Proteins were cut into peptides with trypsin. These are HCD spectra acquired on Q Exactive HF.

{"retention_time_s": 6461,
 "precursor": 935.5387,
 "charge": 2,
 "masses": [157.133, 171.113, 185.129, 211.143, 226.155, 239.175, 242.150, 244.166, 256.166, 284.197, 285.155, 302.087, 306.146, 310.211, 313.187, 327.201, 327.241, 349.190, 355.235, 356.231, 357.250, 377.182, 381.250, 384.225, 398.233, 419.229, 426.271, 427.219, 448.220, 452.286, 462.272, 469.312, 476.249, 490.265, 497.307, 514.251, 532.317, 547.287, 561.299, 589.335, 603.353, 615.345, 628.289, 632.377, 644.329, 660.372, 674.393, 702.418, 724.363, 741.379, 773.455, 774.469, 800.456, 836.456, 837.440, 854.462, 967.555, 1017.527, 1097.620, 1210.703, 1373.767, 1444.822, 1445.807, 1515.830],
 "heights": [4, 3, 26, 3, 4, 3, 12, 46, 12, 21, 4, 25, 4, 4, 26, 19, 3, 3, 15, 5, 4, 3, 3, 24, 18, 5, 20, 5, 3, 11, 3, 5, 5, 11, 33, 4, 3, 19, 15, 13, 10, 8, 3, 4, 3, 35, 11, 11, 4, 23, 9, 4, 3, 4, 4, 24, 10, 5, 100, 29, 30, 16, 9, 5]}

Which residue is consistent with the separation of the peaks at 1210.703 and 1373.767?
Gap 163.064: tyrosine (Y), residue mass 163.063.

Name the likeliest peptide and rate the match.
IAVAAAYLPLSESNLIPK, probability 0.99

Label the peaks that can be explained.
y2 = 244.166, y3 = 357.250, y7 = 800.456, y10 = 1097.620, y11 = 1210.703, y12 = 1373.767, y14 = 1515.830, b2 = 185.129, b3 = 284.197, b4 = 355.235, b5 = 426.271, b6 = 497.307, b7 = 660.372, b8 = 773.455, y2-H2O = 226.155, a2 = 157.133, a4 = 327.241, a6 = 469.312, a7 = 632.377, internal AV = 171.113, internal LP = 211.143, internal AVA = 242.150, internal AAY = 306.146, internal AVAA = 313.187, internal AAAY = 377.182, internal AAYL = 419.229, internal PLSE = 427.219, internal PLSES = 514.251, internal PLSESN = 628.289

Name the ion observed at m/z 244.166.
m/z 244.166 = y2; the last 2 residues (PK), charge 1+.

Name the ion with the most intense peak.
mz=1097.620; ion=y10; description=the last 10 residues (PLSESNLIPK), charge 1+